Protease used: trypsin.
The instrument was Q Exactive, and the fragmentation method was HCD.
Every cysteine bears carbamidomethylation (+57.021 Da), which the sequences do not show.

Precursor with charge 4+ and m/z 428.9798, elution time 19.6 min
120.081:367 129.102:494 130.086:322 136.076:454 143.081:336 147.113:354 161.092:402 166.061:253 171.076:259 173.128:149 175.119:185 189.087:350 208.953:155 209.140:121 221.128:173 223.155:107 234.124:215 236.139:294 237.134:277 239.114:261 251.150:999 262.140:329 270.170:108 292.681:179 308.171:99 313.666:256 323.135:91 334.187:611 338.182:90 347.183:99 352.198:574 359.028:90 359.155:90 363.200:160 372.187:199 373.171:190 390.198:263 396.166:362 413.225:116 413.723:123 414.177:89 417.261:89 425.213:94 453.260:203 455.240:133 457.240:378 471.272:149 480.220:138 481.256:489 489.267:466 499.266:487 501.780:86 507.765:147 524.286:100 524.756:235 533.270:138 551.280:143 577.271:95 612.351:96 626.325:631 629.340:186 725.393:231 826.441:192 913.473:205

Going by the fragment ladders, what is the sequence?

Precursor m/z 428.9798, charge 4+, neutral mass 1711.890 Da.

y series | from C-terminus | start H2O + H+ (19.018):
y1 147.113: +128.095 = K
y2 262.140: +115.027 = D
y3 390.198: +128.058 = Q
y4 489.267: +99.069 = V
y5 626.325: +137.058 = H
y6 725.393: +99.068 = V
y7 826.441: +101.048 = T
y8 913.473: +87.032 = S
From the last y ion up to MH+: 799.42 = a gap of unknown composition

From the N-terminus, the b series, with one proton (1.007) as its origin:
b2 251.150: +250.143 = maybe H + L/I; order not shown
b3 352.198: +101.048 = T
b4 499.266: +147.068 = F
b5 612.351: +113.085 = L/I

The complement of y 913.473 lies 188.08 from b 612.351: maybe G + M, or S + T; order not shown

The steps fix <gap 250.143>TFL<gap 188.08>STVHVQDK, where a mass stands for residues that they leave open. Mass does not tell L from I, so L stands for either.

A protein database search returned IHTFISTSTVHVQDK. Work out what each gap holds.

IH weighs 250.143, for the gap of 250.143.
ST weighs 188.080, for the gap of 188.08.
Peptide mass: 1711.889 Da (calculated).

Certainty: 0.99
Annotation: 147.113 y(1); 262.140 y(2); 390.198 y(3); 489.267 y(4); 626.325 y(5); 313.666 y(5)++; 725.393 y(6); 363.200 y(6)++; 826.441 y(7); 413.723 y(7)++; 913.473 y(8); 457.240 y(8)++; 507.765 y(9)++; 551.280 y(10)++; 251.150 b(2); 352.198 b(3); 499.266 b(4); 612.351 b(5); 129.102 y(1)-H2O; 130.086 y(1)-NH3; 372.187 y(3)-H2O; 373.171 y(3)-NH3; 334.187 b(3)-H2O; 481.256 b(4)-H2O; 223.155 a(2); 471.272 a(4); 161.092 internal ST-CO; 171.076 internal ST-H2O; 189.087 internal ST; 209.140 internal VH-CO; 237.134 internal VH; 239.114 internal HT; 338.182 internal TVH; 425.213 internal STVH; 480.220 internal HVQD; 120.081 immonium F